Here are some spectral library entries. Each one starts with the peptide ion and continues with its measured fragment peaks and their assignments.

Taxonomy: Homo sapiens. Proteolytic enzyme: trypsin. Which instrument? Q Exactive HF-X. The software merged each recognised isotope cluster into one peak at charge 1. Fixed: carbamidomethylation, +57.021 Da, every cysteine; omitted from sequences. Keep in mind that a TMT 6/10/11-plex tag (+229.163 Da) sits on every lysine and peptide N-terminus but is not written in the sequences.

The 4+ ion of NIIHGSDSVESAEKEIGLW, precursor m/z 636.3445
102.0552 Th, 115 [immonium E]
110.0715 Th, 409 [immonium H]
120.0811 Th, 150
136.0761 Th, 72
143.1183 Th, 75 [int IG-CO]
146.0604 Th, 137
159.0921 Th, 167 [immonium W]
171.1133 Th, 36 [int IG]
175.1195 Th, 49
188.0712 Th, 999
195.0883 Th, 44 [int HG]
205.0978 Th, 437 [y1]
230.1710 Th, 533 [intact tag]
248.1815 Th, 59
313.2460 Th, 50
318.1824 Th, 75 [y2]
330.2712 Th, 42
344.2142 Th, 93 [b1]
347.1205 Th, 27 [int GSDS]
376.2768 Th, 101
386.2615 Th, 31
397.1476 Th, 52 [int HGSD]
429.3039 Th, 70 [a2]
457.2989 Th, 317 [b2]
483.7653 Th, 249 [b7 2+]
487.3092 Th, 167 [int EK]
542.3889 Th, 30 [a3]
558.3470 Th, 34 [int AEK]
570.3832 Th, 575 [b3]
616.3510 Th, 72 [int EKE]
645.3793 Th, 69 [int SAEK]
657.4164 Th, 32 [int KEIG]
679.4479 Th, 50 [a4]
687.3893 Th, 64 [int AEKE]
707.4425 Th, 444 [b4]
746.4277 Th, 66
764.4639 Th, 223 [b5]
774.4225 Th, 198
786.4577 Th, 32
823.5010 Th, 49 [a6]
851.4961 Th, 160 [b6]
858.5060 Th, 31
875.4694 Th, 42
903.4651 Th, 102
944.5278 Th, 55
948.5129 Th, 62 [b7-H2O]
966.5247 Th, 41 [b7]
967.5261 Th, 365
1017.5359 Th, 53
1025.5603 Th, 168 [a8]
1035.5452 Th, 783 [b8-H2O]
1053.5557 Th, 584 [b8]
1073.5721 Th, 49
1106.6189 Th, 109
1124.6293 Th, 177 [a9]
1134.6141 Th, 297 [b9-H2O]
1152.6248 Th, 103 [b9]
1263.6549 Th, 40 [b10-H2O]
1281.6677 Th, 260 [b10]
1350.6895 Th, 183 [b11-H2O]
1369.7032 Th, 78
1421.7264 Th, 31 [b12-H2O]
1927.0398 Th, 56
2056.0867 Th, 38
Est. probability: 99%